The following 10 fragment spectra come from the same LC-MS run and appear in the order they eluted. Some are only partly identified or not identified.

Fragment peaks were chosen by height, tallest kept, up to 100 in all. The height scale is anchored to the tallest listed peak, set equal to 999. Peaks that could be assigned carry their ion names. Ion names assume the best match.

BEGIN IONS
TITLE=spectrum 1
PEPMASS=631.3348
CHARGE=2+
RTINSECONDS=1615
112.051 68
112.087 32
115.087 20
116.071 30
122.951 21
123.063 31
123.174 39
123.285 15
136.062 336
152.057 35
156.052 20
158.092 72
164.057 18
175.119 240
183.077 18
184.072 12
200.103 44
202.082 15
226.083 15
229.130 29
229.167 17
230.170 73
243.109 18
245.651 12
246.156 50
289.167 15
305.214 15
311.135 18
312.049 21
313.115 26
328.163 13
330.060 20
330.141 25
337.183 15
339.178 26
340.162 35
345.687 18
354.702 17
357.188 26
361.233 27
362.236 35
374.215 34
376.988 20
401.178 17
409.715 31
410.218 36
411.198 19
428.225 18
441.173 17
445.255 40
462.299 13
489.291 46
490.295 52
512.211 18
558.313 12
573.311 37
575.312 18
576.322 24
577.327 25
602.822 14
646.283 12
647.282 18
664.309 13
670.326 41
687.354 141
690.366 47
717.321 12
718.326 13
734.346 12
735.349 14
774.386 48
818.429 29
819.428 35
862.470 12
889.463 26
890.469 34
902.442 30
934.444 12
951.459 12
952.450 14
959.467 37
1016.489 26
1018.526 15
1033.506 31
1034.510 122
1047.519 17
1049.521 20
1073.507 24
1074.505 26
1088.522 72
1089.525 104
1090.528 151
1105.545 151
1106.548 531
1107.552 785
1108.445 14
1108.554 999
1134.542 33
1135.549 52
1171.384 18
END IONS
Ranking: unidentified

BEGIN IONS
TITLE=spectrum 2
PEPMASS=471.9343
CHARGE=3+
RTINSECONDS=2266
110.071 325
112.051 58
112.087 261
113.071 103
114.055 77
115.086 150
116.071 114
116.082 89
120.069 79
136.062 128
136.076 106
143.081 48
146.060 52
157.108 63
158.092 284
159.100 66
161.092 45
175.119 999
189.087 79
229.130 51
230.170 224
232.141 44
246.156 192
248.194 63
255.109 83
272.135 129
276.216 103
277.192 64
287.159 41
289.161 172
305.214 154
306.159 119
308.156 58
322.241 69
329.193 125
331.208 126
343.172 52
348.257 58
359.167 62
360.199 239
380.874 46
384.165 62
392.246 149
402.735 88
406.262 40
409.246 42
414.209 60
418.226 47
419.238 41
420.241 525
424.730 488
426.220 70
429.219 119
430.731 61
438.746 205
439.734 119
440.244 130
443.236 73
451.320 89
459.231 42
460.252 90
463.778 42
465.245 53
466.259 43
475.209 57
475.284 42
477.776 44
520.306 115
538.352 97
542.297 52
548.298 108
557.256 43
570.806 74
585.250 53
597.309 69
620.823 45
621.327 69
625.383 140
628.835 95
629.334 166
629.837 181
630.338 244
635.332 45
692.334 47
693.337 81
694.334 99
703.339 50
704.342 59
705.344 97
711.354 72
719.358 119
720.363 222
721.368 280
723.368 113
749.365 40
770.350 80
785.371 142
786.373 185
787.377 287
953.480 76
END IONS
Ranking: unknown

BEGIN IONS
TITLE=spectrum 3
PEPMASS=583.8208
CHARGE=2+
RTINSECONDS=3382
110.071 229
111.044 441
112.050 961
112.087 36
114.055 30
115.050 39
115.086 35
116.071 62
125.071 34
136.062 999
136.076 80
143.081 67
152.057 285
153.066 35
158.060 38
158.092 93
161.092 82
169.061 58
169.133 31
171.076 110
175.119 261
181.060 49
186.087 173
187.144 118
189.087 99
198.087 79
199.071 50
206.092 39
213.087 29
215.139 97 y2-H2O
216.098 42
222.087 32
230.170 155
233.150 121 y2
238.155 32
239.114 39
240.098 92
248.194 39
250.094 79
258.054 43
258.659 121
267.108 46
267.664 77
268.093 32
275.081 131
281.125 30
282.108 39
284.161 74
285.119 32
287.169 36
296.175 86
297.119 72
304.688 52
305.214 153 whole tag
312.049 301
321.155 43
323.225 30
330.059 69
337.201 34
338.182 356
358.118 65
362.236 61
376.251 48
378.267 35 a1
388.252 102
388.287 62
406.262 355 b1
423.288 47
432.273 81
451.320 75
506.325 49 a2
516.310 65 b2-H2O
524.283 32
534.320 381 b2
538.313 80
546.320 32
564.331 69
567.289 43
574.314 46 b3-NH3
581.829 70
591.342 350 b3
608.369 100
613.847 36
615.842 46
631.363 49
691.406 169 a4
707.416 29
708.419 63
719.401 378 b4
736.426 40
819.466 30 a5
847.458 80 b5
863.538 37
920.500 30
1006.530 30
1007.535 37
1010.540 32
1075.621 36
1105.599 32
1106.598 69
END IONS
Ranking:
1) [TMTpro]-TQGQQSTL (prob. 0.75)
2) something else (prob. 0.25)

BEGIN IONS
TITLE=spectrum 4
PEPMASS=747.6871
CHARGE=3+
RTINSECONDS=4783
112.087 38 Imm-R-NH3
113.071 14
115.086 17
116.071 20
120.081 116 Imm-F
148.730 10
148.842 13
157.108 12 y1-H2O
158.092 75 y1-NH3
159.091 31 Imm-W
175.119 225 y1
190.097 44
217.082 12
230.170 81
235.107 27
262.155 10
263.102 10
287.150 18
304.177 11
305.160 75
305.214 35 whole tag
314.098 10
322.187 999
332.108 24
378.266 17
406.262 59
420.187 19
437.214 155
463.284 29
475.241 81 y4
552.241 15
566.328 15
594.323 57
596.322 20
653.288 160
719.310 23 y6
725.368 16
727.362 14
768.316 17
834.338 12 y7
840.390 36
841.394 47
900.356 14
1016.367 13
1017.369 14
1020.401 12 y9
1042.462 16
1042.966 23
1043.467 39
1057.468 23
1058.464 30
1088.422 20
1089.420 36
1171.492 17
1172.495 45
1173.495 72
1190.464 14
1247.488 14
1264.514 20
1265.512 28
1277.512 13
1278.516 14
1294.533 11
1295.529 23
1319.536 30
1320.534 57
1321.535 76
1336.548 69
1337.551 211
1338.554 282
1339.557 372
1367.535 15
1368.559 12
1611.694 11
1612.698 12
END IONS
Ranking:
1) [TMTpro]-IFREEQNGEDEDGGWR (prob. 0.75)
2) something else (prob. 0.25)
Probably co-isolated: [TMTpro]-TGMMDTDDFR (2+), giving 322.187 y2, 437.214 y3, 463.284 b2, 552.241 y4, 594.323 b3, 653.288 y5, 725.368 b4, 768.316 y6, 840.390 b5, 1171.492 b8

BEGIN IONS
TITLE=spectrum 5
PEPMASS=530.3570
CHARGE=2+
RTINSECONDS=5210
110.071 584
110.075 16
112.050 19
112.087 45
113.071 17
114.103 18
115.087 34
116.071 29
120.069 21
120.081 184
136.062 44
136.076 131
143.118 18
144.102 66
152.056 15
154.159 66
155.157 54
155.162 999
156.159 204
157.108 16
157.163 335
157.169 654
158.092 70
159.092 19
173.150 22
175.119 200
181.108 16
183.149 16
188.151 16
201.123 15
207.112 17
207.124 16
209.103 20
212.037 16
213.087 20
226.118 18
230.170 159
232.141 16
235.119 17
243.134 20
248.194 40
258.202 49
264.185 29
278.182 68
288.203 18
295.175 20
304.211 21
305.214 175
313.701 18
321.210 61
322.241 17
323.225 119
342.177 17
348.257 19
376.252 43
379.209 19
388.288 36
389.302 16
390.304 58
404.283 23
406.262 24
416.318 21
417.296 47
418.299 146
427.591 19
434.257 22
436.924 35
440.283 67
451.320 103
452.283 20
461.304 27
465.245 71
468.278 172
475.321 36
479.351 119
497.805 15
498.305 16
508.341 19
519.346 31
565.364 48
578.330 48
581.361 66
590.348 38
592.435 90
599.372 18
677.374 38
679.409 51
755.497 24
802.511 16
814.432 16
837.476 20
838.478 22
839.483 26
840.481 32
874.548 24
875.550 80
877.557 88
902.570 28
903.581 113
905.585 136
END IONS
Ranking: none found

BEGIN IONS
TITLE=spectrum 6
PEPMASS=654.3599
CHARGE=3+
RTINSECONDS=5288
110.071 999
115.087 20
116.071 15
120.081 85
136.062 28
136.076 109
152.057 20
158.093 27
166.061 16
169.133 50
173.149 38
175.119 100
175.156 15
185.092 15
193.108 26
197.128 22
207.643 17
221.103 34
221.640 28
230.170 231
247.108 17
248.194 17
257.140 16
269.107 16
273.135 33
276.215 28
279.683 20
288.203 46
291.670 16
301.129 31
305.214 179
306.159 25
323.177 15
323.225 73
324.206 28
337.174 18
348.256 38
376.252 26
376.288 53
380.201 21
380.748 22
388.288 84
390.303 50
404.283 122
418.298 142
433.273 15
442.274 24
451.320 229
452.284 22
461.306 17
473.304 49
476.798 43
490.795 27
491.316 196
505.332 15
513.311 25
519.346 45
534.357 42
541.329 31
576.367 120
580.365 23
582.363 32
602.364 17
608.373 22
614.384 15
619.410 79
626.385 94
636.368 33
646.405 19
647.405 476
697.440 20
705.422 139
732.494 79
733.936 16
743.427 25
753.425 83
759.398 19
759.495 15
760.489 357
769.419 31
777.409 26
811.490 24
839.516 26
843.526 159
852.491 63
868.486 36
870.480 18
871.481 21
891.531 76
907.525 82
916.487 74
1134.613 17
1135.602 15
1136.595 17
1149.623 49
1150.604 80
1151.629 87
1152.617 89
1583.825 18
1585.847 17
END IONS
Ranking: unidentified

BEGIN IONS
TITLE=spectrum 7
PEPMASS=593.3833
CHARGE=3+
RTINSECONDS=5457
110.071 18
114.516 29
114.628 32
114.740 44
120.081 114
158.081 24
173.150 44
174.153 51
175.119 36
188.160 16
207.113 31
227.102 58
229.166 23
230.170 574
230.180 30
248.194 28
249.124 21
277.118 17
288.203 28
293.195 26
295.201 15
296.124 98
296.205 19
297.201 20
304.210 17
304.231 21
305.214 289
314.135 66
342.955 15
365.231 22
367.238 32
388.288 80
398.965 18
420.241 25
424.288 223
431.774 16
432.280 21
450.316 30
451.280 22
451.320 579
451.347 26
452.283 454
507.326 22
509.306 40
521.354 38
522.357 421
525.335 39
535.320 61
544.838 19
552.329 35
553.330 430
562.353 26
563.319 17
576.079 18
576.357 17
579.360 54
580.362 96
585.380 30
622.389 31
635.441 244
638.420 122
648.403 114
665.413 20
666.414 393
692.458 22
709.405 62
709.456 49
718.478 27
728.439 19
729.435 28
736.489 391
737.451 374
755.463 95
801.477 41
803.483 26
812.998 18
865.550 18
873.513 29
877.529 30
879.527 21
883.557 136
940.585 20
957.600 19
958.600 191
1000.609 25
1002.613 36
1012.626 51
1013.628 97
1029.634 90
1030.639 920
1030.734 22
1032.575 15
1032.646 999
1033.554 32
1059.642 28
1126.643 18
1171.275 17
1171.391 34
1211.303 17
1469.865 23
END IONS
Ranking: unknown

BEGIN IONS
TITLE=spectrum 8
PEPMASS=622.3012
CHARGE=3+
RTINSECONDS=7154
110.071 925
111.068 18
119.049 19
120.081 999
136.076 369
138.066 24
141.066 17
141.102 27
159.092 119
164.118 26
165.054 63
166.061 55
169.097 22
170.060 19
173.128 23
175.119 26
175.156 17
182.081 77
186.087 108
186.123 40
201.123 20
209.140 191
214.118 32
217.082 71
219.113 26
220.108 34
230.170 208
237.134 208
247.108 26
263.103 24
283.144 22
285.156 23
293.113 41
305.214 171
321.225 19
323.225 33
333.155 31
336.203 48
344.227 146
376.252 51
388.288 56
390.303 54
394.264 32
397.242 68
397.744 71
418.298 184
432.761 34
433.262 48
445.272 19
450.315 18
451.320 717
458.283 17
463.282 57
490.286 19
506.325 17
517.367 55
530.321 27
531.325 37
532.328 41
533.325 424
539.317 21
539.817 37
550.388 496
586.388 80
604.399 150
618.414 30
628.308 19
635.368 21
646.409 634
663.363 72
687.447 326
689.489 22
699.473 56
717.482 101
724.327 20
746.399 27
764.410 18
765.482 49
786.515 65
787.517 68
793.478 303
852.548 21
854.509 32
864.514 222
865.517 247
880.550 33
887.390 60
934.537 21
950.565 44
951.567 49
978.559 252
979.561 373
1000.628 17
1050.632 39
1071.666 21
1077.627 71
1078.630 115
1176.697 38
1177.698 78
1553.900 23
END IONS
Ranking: unidentified
Some peaks fit a peptide that may have been co-isolated: [TMTpro]-LDLFANVVHVK[TMTpro] (3+), giving 451.320 y1, 533.325 b2, 550.388 y2, 646.409 b3, 687.447 y3, 786.515 y4, 793.478 b4, 864.514 b5, 978.559 b6, 1077.627 b7, 1176.697 b8

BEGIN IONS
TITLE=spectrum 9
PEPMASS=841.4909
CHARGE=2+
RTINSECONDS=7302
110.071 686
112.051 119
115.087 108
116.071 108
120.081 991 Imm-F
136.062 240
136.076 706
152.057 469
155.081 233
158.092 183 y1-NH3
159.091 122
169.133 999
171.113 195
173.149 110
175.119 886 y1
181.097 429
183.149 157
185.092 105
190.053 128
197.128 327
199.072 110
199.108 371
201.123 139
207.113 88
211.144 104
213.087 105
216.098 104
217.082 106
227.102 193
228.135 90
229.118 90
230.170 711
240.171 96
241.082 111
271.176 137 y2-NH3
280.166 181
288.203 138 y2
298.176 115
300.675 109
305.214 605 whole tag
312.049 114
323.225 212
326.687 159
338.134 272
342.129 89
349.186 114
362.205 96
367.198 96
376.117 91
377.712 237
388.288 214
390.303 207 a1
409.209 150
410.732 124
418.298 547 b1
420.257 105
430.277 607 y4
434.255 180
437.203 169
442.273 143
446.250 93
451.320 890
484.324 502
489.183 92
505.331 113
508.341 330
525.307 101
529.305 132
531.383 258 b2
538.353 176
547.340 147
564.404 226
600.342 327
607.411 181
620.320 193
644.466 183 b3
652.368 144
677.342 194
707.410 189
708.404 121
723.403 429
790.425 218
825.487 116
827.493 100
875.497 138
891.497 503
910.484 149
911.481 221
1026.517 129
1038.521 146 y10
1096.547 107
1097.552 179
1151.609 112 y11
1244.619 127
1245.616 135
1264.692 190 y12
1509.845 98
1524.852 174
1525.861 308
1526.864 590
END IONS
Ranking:
1) [TMTpro]-LLLFSSATDAAIR (prob. 0.60)
2) something else (prob. 0.40)

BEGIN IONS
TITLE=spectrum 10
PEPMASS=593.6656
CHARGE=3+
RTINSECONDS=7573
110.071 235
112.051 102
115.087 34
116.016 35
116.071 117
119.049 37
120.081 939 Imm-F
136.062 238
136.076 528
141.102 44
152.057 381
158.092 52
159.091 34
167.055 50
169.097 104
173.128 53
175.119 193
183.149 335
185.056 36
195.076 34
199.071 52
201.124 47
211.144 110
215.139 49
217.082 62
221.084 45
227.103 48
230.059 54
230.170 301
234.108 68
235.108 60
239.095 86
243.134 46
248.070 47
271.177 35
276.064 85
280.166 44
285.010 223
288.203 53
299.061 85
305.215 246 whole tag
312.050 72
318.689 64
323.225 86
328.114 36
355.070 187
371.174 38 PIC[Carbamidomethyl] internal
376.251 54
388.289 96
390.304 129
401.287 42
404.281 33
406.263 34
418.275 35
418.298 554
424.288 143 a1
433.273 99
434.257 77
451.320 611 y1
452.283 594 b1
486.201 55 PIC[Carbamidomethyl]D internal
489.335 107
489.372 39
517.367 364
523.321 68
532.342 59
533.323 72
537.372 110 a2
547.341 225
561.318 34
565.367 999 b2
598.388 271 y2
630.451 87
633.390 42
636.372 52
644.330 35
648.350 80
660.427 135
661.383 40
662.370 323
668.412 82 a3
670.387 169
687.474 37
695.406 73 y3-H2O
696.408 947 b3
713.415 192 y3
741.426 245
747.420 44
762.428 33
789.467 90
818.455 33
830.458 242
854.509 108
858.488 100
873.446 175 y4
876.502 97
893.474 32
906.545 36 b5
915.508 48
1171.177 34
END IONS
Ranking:
1) [TMTpro]-FIMPIC[Carbamidomethyl]DFK[TMTpro] (prob. 0.95)
Protein: Isoform 6 of Titin (TTN, Q8WZ42-6)
Stretches of unproven order: P4-I5

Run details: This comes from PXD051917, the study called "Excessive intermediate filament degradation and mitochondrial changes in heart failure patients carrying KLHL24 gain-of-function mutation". Sample source (organism): Homo sapiens. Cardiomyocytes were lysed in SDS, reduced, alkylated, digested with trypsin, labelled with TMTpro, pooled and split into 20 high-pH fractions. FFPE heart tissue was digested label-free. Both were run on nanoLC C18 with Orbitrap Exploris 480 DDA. Proteins were proteolysed with trypsin. Tandem mass spectra were obtained on Orbitrap Exploris 480 by means of HCD fragmentation.